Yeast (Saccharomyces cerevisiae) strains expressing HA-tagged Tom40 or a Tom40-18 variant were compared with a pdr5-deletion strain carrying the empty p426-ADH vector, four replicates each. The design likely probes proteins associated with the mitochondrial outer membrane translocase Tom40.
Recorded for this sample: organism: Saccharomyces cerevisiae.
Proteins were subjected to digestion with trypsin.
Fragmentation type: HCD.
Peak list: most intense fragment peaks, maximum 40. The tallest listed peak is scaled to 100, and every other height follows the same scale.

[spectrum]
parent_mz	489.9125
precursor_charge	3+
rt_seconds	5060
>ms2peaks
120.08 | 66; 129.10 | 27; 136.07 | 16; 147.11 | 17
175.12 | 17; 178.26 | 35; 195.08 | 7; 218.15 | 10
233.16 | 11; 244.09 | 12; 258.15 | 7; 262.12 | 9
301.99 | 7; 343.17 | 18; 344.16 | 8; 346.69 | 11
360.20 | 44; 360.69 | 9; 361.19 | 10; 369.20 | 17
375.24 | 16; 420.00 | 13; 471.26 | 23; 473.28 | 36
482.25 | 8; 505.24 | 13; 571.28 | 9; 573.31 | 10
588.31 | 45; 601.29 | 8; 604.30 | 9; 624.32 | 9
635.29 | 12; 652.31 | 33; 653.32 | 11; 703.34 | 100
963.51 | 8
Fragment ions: 175.12 y1 +R | 360.20 y3 +NA | 473.28 y4 +L | 588.31 y5 +D | 703.34 y6 +D | 963.51 y8 +FI | 482.25 y8^2+ | 262.12 b2 +FN | 505.24 b4 +KD | 652.31 b5 +F | 343.17 y3-NH3 | 571.28 y5-NH3 | 635.29 b5-NH3 | 120.08 imm. F
Call: FNKDFIDDLNAR
Chance of being right: 0.99
Close rivals: none
PTMs: none
Formula: C65H98N18O21
Monoisotopic mass: 1466.7154 Da
Precursor mass error: +0.2 ppm
Explained intensity: 58%
Cleavages seen: 8 of 11
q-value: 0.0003
Residues the ladder does not order: F1-N2, K3-D4, N10-A11